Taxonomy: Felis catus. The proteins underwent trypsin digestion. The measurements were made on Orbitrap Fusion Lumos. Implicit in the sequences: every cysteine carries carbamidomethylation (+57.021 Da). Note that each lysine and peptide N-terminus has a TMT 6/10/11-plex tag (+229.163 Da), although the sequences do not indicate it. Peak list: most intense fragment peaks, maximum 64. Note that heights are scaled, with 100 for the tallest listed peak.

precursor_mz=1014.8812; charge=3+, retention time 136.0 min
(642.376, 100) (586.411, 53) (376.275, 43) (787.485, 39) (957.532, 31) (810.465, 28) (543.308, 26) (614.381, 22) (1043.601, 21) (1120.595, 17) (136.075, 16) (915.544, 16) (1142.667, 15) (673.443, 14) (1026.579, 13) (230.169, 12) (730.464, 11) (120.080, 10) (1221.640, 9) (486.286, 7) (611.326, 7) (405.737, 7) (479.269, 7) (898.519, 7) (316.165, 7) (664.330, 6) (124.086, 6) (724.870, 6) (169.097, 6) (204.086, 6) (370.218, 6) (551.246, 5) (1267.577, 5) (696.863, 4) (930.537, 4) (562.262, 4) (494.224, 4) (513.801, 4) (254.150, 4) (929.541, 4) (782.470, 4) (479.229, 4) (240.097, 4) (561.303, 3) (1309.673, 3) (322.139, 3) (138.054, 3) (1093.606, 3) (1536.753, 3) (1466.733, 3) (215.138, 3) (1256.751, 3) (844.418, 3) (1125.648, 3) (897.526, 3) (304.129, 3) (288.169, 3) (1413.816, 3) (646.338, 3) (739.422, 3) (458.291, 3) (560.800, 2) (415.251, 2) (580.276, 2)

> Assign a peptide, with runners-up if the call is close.
AGGAGVPAFYTSTGYGTLVQQGGSPIK [secure]

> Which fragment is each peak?
642.376 -> b6; 586.411 -> y3; 376.275 -> y1; 787.485 -> y6; 957.532 -> b9; 810.465 -> b8; 543.308 -> b5; 614.381 -> a6; 1043.601 -> y8; 1120.595 -> b10; 136.075 -> Y immonium; 915.544 -> y7; 1142.667 -> y9; 673.443 -> y4; 1026.579 -> y8-NH3; 230.169 -> cleaved tag; 730.464 -> y5; 120.080 -> F immonium; 1221.640 -> b11; 486.286 -> b4; 898.519 -> y7-NH3; 316.165 -> PAF internal; 169.097 -> PA internal; 930.537 -> a9 13C; 254.150 -> GVP internal; 929.541 -> a9; 782.470 -> a8; 479.229 -> PAFY internal; 322.139 -> TGY internal; 1466.733 -> b14; 215.138 -> TL internal; 1125.648 -> y9-NH3; 897.526 -> y7-H2O; 304.129 -> TGY-H2O internal; 1413.816 -> y12; 739.422 -> b7; 458.291 -> a4; 415.251 -> b3; 580.276 -> PAFYT internal

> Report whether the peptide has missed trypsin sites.
Zero.

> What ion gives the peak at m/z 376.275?
The peak at m/z 376.275 is assigned to y1, which represents the last residue (K), charge 1+.

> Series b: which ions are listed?
b3, b4, b5, b6, b7, b8, b9, b10, b11 and b14.

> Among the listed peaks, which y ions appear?
y1, y3, y4, y5, y6, y7, y8, y9 and y12.